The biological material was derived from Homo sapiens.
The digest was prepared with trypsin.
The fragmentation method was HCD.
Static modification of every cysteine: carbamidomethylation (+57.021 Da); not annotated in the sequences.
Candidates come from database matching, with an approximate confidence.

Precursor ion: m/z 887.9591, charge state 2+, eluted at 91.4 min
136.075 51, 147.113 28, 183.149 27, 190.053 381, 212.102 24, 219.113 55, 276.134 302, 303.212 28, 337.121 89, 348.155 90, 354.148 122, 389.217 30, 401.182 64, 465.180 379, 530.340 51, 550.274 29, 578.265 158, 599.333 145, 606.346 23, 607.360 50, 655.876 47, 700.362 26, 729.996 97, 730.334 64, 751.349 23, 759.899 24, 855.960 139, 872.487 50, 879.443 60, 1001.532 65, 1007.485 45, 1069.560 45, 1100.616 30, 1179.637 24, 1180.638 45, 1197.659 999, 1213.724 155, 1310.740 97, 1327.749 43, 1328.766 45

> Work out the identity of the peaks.
mz,ion
147.113,y1
190.053,b1
276.134,internal FQ
303.212,y2
337.121,b2
389.217,internal FQI
401.182,b3-CH4SO
465.180,b3
530.340,y4
578.265,b4
599.333,y10^2+
655.876,y11^2+
855.960,precursor-CH4SO^2+
872.487,y7
879.443,precursor-NH3^2+
1001.532,y8
1100.616,y9
1179.637,y10-H2O
1180.638,y10-NH3
1197.659,y10
1310.740,y11

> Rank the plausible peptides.
[+42.0106]-M[+15.9949]FQIPVENLDNIRK
Confidence: near certain

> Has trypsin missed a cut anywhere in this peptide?
Cleavage did not occur after R13; the total is 1.

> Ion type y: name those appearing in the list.
y1, y2, y4, y7, y8, y9, y10 and y11.